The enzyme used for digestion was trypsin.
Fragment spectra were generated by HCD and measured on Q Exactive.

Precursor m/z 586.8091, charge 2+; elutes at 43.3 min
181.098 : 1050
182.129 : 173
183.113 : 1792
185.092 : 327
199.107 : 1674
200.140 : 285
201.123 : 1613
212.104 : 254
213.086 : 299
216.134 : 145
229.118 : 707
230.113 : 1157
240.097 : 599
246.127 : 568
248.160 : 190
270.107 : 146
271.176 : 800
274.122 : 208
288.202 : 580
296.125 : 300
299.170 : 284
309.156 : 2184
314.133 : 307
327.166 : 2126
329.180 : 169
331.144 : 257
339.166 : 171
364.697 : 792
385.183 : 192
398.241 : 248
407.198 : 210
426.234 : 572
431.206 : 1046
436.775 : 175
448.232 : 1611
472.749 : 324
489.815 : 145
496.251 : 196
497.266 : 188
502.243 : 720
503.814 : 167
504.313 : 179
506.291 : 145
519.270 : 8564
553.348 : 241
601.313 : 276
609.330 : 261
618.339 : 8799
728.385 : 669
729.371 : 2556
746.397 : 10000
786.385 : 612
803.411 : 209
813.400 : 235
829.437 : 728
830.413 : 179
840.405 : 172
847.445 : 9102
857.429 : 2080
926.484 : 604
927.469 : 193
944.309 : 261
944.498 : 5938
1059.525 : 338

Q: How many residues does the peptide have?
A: 10 residues.

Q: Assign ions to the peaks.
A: 181.10 [internal-PT-H2O] | 185.09 [internal-DP-CO] | 199.11 [internal-PT] | 201.12 [a(2)] | 212.10 [internal-TQ-H2O] | 213.09 [internal-DP] | 229.12 [b(2)] | 230.11 [internal-TQ] | 246.13 [internal-C[+57.0215]L-CO] | 271.18 [y(2)-NH3] | 274.12 [internal-C[+57.0215]L] | 288.20 [y(2)] | 296.13 [internal-DPT-H2O] | 299.17 [internal-QVA] | 309.16 [internal-PTQ-H2O] | 314.13 [internal-DPT] | 327.17 [internal-PTQ] | 329.18 [internal-TQV] | 331.14 [internal-VAC[+57.0215]] | 426.23 [internal-PTQV] | 431.21 [y(3)-NH3] | 448.23 [y(3)] | 472.75 [y(8)++] | 502.24 [y(4)-NH3] | 519.27 [y(4)] | 601.31 [y(5)-NH3] | 618.34 [y(5)] | 729.37 [y(6)-NH3] | 746.40 [y(6)] | 829.44 [y(7)-H2O] | 830.41 [y(7)-NH3] | 847.45 [y(7)] | 926.48 [y(8)-H2O] | 927.47 [y(8)-NH3] | 944.50 [y(8)] | 1059.53 [y(9)]

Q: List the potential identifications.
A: LDPTQVAC[+57.0215]LR, very strong, 99%

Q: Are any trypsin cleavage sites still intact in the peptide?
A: Missed cleavages: none.